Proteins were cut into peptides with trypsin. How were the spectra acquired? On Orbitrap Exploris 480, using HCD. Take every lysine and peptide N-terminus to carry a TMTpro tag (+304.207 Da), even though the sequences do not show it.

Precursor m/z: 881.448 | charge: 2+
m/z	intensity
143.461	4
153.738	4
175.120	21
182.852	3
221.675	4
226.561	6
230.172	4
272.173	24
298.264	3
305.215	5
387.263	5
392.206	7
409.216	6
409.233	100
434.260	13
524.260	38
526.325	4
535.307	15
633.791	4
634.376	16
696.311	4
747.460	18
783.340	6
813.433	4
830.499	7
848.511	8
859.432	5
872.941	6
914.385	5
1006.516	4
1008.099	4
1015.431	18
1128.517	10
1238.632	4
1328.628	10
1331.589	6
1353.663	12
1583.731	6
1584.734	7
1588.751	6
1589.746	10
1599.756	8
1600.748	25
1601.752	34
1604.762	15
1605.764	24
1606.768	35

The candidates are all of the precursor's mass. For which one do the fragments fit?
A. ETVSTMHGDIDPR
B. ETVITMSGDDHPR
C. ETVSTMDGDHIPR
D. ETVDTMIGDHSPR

B, ETVITMSGDDHPR. Matched b and y ions: 7 for A, 17 for B, 7 for C and 7 for D.

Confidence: 99%
Labelled peaks: [(409.233, "y3"), (524.260, "y4"), (272.173, "y2"), (175.120, "y1"), (747.460, "b4"), (1015.431, "y9"), (634.376, "b3"), (535.307, "b2"), (434.260, "b1"), (1353.663, "b10"), (1128.517, "y10"), (1328.628, "y12"), (848.511, "b5"), (392.206, "y3-17"), (830.499, "b5-18"), (872.941, "p-17(2+)"), (783.340, "y7"), (914.385, "y8"), (305.215, "tag ion"), (696.311, "y6"), (1238.632, "b9")]